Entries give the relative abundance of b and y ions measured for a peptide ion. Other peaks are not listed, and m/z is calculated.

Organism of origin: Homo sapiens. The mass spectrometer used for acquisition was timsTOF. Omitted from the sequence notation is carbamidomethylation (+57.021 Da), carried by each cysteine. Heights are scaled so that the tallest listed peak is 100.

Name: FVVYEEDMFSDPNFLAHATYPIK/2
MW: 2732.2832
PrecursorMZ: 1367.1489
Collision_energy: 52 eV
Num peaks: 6
357.2496 100 y3
509.2758 79 b4
520.3130 44 y4
829.4567 53 y7
1362.5558 52 b11
1573.8009 36 y14

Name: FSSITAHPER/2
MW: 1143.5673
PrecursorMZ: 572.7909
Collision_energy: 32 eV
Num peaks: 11
304.1616 100 y2
401.2143 76 y3
538.2732 46 y4
609.3104 61 y5
710.3580 57 y6
744.3675 51 b7
823.4421 45 y7
841.4203 69 b8
910.4741 34 y8
970.4629 24 b9
997.5062 36 y9

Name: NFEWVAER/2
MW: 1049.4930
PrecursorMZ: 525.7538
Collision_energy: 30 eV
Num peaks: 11
262.1186 11 b2
304.1616 3 y2
375.1987 38 y3
391.1612 17 b3
474.2671 35 y4
577.2405 3 b4
660.3464 91 y5
676.3090 4 b5
747.3461 2 b6
789.3890 100 y6
936.4574 4 y7

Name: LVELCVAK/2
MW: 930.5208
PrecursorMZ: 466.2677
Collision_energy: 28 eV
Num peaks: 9
218.1499 44 y2
317.2183 36 y3
342.2024 25 b3
455.2864 32 b4
477.2490 32 y4
590.3331 37 y5
714.3855 16 b6
719.3756 100 y6
818.4440 31 y7

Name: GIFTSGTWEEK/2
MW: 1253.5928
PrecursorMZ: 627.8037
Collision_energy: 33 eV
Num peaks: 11
276.1554 43 y2
318.1812 86 b3
405.1980 48 y3
591.2773 69 y4
692.3250 14 y5
749.3464 34 y6
836.3785 62 y7
850.4094 61 b8
937.4261 100 y8
1084.4945 67 y9
1108.4945 17 b10

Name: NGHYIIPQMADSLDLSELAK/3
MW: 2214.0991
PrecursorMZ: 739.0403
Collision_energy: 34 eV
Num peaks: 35
293.1426 55 b5²⁺
331.2340 32 y3
398.2110 62 b7²⁺
460.2766 17 y4
462.2403 68 b8²⁺
472.1939 54 b4
527.7606 90 b9²⁺
545.7850 54 y10²⁺
547.3086 40 y5
563.2791 12 b10²⁺
581.3035 29 y11²⁺
585.2780 40 b5
620.7926 30 b11²⁺
646.8237 63 y12²⁺
660.3926 64 y6
664.3086 56 b12²⁺
698.3621 90 b6
710.8530 52 y13²⁺
720.8506 20 b13²⁺
759.3795 48 y14²⁺
775.4196 100 y7
778.3641 30 b14²⁺
795.4148 25 b7
815.9214 30 y15²⁺
834.9061 39 b15²⁺
872.4635 36 y16²⁺
888.5037 63 y8
923.4734 97 b8
975.5357 79 y9
1054.5139 38 b9
1090.5626 50 y10
1161.5997 28 y11
1240.5779 32 b11
1292.6403 13 y12
1327.6100 15 b12

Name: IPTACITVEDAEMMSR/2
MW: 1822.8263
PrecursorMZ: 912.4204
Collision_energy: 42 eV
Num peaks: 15
312.1918 55 b3
383.2289 46 b4
524.2319 58 y4
543.2595 100 b5
653.2745 29 y5
656.3436 89 b6
757.3913 55 b7
839.3386 43 y7
856.4597 35 b8
968.3812 21 y8
985.5023 23 b9
1067.4496 38 y9
1100.5293 38 b10
1168.4973 44 y10
1281.5813 40 y11

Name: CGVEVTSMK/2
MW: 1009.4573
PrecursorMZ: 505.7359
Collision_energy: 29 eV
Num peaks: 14
218.0594 10 b2
278.1533 22 y2
317.1278 22 b3
365.1853 12 y3
446.1704 5 b4
466.2330 15 y4
545.2388 9 b5
565.3014 57 y5
646.2865 5 b6
694.3440 100 y6
733.3185 6 b7
793.4124 43 y7
850.4339 51 y8
864.3590 5 b8

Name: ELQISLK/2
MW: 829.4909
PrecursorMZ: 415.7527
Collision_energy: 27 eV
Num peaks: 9
243.1339 38 b2
260.1969 68 y2
347.2289 100 y3
371.1925 57 b3
460.3130 30 y4
484.2766 69 b4
571.3086 27 b5
588.3715 92 y5
701.4556 86 y6